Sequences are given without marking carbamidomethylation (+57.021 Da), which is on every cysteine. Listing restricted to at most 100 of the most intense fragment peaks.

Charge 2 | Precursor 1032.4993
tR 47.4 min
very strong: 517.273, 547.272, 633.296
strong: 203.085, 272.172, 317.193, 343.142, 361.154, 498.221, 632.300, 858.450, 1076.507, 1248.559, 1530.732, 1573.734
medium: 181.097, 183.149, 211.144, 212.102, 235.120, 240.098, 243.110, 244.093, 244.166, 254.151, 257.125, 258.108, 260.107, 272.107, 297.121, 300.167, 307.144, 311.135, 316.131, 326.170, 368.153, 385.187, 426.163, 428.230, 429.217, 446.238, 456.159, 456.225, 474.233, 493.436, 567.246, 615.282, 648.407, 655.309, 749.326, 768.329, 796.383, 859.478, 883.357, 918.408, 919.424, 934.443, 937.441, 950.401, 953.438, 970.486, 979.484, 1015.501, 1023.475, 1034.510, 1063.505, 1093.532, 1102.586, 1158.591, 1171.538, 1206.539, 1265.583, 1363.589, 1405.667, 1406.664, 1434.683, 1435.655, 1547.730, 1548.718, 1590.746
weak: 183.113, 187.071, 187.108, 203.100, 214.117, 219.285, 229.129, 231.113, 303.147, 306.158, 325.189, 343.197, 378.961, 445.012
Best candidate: AMGTLPLDGDAAYRDAEAAR
Conf.: near certain, 99%
PTMs: none
Monoisotopic mass: 2062.9742 Da
Precursor error: +4.8 ppm
Intensity explained: 59%
Bonds covered: 10 of 19
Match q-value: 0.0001
Protein match: Calpain-like cysteine peptidase (LMXM_27_0510, E9AYV2)
Location: 1626-1645
Observed mass: 2062.984 Da
Residues whose order the peaks leave open: A1-M2, P6-D8, G9-D10, A11-R14, A18-R20
Labelled peaks:
| m/z | ion |
|---|---|
| 183.15 | int(LP-CO) |
| 187.07 | int(DA) |
| 203.09 | b2 |
| 211.14 | int(LP) |
| 229.13 | y2-NH3 |
| 244.09 | int(GDA) |
| 258.11 | int(DAA) |
| 260.11 | b3 |
| 300.17 | y3-NH3 |
| 317.19 | y3 |
| 326.17 | int(PLD) |
| 343.14 | b4-H2O |
| 361.15 | b4 |
| 428.23 | y4-H2O |
| 429.22 | y4-NH3 |
| 446.24 | y4 |
| 456.23 | b5-H2O |
| 474.23 | b5 |
| 498.22 | int(PLDGD) |
| 517.27 | y5 |
| 547.27 | y10²⁺ |
| 615.28 | y6-NH3 |
| 632.30 | y6 |
| 633.30 | y12²⁺ |
| 934.44 | y8-NH3 |
| 953.44 | b10-H2O |
| 1023.48 | precursor-H2O²⁺ |
| 1076.51 | y10-NH3 |
| 1093.53 | y10 |
| 1248.56 | y12-NH3 |
| 1265.58 | y12 |
| 1363.59 | y13-NH3 |
| 1547.73 | b15 |
| 1573.73 | y15-NH3 |
| 1590.75 | y15 |

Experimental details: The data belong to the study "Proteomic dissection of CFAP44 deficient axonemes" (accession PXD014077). The sample material stems from Leishmania mexicana MHOM/GT/2001/U1103. The sample: strain: MHOM/GT/2001/U1103 Cas9 T7; material: flagellar skeletons (axonemes) of promastigotes; genotype: parental (Cas9 T7); extract: detergent- and salt-insoluble flagellar skeleton fraction. Digestion: trypsin. Mass spectrometer: Q Exactive. Fragmentation method: HCD.